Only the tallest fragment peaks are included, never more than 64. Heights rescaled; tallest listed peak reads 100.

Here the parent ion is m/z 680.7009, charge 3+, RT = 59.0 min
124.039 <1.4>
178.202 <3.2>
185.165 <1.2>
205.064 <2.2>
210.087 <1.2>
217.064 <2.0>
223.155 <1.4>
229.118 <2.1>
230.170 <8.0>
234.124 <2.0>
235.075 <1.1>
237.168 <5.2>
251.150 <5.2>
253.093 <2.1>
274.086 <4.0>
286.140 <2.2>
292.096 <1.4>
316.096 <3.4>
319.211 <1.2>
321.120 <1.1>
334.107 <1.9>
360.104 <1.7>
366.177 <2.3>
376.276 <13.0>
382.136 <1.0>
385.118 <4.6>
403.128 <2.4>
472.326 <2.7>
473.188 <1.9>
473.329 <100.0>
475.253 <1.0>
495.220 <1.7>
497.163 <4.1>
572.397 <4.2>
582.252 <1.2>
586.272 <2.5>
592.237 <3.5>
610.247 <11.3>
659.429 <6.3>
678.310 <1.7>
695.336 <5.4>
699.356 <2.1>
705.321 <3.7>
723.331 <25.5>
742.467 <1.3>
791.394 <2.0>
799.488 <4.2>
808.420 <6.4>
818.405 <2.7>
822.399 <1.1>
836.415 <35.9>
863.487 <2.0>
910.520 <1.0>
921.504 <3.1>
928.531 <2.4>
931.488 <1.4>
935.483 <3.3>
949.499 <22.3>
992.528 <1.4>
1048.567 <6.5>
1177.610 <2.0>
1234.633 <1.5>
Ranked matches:
* LHDEDLLLVEGM[Oxidation]SVPK[TMT6plex] (confidence 99%)
Precursor error: -0.2 ppm
Matched intensity: 90%
Cleavages seen: 14 of 15
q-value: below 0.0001
Source protein: Bifunctional UDP-N-acetylglucosamine 2-epimerase/N-acetylmannosamine kinase (Gne, Q91WG8)
Protein positions: 603-618
Protein's organism: Mus musculus
Precursor neutral mass: 2039.081 Da
Order taken from the database: L1-H2
Ion assignments: 376.276 y1, 473.329 y2, 237.168 y2^2, 572.397 y3, 659.429 y4, 863.487 y6, 992.528 y7, 251.150 b2, 366.177 b3, 495.220 b4, 610.247 b5, 723.331 b6, 836.415 b7, 949.499 b8, 475.253 b8^2, 1048.567 b9, 1177.610 b10, 1234.633 b11, 742.467 y5-CH4SO, 799.488 y6-CH4SO, 928.531 y7-CH4SO, 592.237 b5-H2O, 705.321 b6-H2O, 818.405 b7-H2O, 931.488 b8-H2O, 223.155 a2, 582.252 a5, 695.336 a6, 808.420 a7, 921.504 a8, 205.064 internal-GM[Oxidation], 217.064 internal-M[Oxidation]S-H2O, 229.118 internal-DL, 235.075 internal-M[Oxidation]S, 253.093 internal-HD, 274.086 internal-GM[Oxidation]S-H2O, 286.140 internal-VEG, 292.096 internal-GM[Oxidation]S, 316.096 internal-EGM[Oxidation]-H2O, 334.107 internal-EGM[Oxidation], 360.104 internal-DED, 382.136 internal-HDE, 473.188 internal-DEDL, 497.163 internal-HDED, 230.170 intact tag

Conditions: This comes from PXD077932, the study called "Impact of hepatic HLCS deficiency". Biological source: Mus musculus. The sample: run type: fraction series; material: liver; genotype: Hlcs floxed; time: 24 h fasted; tmt mix: eGFP-injected control and iCre-injected Hlcs liver knockout; fraction: 23. Proteolysis: trypsin. For these measurements the instrument was Orbitrap Fusion Lumos and fragmentation was done by HCD.